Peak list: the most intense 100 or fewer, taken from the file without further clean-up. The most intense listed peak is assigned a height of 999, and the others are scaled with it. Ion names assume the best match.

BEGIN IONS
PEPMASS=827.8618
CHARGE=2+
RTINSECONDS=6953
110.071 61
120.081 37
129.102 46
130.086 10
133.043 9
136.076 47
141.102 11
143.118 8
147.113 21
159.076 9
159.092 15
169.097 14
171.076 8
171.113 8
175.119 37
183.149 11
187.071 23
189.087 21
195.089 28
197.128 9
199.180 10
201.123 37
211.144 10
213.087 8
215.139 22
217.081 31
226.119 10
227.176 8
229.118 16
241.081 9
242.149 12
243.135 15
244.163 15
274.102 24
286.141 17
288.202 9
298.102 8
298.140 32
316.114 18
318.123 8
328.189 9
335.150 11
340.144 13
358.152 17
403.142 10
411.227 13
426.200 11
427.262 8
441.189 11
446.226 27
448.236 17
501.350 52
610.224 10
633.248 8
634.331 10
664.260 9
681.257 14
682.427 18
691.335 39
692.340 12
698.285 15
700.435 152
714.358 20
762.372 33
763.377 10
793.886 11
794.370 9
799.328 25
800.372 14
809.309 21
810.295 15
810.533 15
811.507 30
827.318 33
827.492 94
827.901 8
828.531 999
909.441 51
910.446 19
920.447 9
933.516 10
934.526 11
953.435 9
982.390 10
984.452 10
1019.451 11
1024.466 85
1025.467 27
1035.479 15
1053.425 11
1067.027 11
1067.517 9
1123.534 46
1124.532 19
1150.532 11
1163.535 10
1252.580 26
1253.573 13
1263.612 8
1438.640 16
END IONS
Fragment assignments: y1 175.119; y2 335.150; y3 448.236; y5 691.335; y6 762.372; y7 909.441; y8 1024.466; y9 1123.534; y10 1252.580; y12 1438.640; b2 217.081; b3 274.102; b4 403.142; y2-NH3 318.123; a2 189.087; int. EGE-H2O 298.102; int. EGE 316.114; imm. F 120.081; imm. C(cam) 133.043; imm. W 159.092; y5 isotope 692.340; y6 isotope 763.377; y7 isotope 910.446; y8 isotope 1025.467; y9 isotope 1124.532; y10 isotope 1253.573
Match: SEGEEVDFAGWLC[+57.0215]R, 0.99
Elemental formula: C71H103N19O25S; Mass error: -0.2 ppm; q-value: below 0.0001; Protein match: Dual specificity mitogen-activated protein kinase kinase 2 (Map2k2, Q63932); Residues: 373-386; Species: Mus musculus; Precursor neutral mass: 1653.709 Da; Order taken from the database: S1-E2, G10-W11

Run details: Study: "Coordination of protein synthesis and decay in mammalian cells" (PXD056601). The biological material was derived from Mus musculus. Digested with trypsin. Fragment spectra were generated by HCD and measured on Orbitrap Exploris 480.